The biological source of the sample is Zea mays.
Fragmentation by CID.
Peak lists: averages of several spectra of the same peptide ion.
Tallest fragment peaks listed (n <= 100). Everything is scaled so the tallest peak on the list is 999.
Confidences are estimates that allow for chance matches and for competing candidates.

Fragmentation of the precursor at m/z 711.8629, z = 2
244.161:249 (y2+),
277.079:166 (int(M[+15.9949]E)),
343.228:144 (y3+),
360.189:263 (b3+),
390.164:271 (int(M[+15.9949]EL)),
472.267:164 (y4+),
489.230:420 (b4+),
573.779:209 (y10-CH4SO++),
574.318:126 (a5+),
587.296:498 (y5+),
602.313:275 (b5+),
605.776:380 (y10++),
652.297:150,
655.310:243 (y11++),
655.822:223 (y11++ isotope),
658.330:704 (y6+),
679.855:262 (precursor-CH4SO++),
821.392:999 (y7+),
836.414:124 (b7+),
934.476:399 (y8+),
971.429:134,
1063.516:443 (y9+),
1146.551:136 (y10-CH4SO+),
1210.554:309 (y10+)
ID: IVM[+15.9949]ELYAN[+0.9840]EVPK
ID confidence: confident
PTMs: oxidation on M3 and deamidation on N8; Elemental formula: C64H103N13O21S; Matched intensity: 96%